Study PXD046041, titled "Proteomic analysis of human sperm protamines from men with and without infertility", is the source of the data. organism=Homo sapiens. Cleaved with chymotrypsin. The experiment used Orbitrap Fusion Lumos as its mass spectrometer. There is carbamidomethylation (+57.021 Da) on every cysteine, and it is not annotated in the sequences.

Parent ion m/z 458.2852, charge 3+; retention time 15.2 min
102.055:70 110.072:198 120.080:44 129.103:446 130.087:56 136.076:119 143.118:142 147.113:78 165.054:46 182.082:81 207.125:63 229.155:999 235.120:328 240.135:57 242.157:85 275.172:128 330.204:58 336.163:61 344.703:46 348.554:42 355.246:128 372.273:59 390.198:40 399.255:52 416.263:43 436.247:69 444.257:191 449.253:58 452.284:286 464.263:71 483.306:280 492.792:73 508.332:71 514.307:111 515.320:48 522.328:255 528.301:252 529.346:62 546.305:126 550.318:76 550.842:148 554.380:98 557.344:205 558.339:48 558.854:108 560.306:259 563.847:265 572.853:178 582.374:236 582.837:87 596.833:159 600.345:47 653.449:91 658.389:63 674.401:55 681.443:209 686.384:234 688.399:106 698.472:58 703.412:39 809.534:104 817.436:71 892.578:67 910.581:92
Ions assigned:
- 229.155: y2 +PL
- 330.204: y3 +T
- 355.246: b3 +RVV
- 483.306: b4 +Q
- 242.157: b4++
- 582.374: b5 +V
- 681.443: b6 +V
- 809.534: b7 +K
- 522.328: b9++ +PH
- 572.853: b10++ +T
- 449.253: y4-H2O
- 546.305: y5-H2O
- 674.401: y6-H2O
- 120.080: b2-NH3++
- 563.847: b10-H2O++
- 554.380: a5
- 653.449: a6
- 452.284: parent-H2O+++
- 207.125: internal PH-CO
- 235.120: internal PH
- 464.263: internal KPHT
- 110.072: imm H
Matches:
* RVVQVVKPHTPL | 0.99
Mods: none
Theoretical neutral mass: 1371.8351 Da
Precursor mass error: -0.9 ppm
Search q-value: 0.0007
From protein: Alpha-ketoglutarate dehydrogenase component 4 (KGD4, P82909)
Protein positions: 11-22
Measured neutral mass: 1371.834 Da